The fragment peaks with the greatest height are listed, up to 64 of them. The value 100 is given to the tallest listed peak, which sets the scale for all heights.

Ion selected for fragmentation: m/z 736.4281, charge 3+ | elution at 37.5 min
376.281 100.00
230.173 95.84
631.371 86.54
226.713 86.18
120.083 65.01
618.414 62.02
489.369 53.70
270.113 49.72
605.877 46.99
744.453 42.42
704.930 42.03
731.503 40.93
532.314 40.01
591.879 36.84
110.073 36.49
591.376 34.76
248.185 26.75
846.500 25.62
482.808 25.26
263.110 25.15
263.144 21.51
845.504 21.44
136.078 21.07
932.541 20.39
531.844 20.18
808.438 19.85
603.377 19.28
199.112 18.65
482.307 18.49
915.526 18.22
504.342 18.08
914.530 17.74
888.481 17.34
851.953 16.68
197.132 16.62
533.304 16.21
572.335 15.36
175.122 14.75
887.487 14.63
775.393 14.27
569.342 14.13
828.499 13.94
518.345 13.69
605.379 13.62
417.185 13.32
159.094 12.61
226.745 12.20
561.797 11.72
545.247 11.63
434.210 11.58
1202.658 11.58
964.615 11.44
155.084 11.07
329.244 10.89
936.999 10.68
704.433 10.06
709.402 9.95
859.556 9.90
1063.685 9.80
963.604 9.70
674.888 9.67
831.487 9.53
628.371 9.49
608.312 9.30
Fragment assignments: y1 at 376.281; y2 at 489.369; y3 at 618.414; y4 at 731.503; y5 at 859.556; b4 at 631.371; b5 at 744.453; b6 at 845.504; b7 at 932.541; b7-H2O at 914.530; b7-NH3 at 915.526; a4 at 603.377; internal PGD at 270.113; internal PGDF at 417.185; internal PGDFQ at 545.247; immonium F at 120.083; tag ion at 230.173
Best candidate: [TMT6plex]-STNVITSPGDFQLELK[TMT6plex]
Estimated confidence: 0.99
Not ruled out: -
Modified residues: a TMT 6/10/11-plex tag on the N-terminus and a TMT 6/10/11-plex tag on K16; Theoretical neutral mass: 2206.2251 Da; Error: +16.9 ppm; Matched intensity: 44%; Backbone bonds with an ion: 9 of 15; Observed mass: 2206.262 Da; Order not shown by the fragments: S1-V4, P8-F11

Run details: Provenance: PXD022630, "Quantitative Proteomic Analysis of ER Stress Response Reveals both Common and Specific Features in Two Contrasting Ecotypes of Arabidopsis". The biological material was derived from Arabidopsis thaliana. Sample details: material: whole seedlings. The sample was digested using trypsin. Acquisition: HCD on Q Exactive.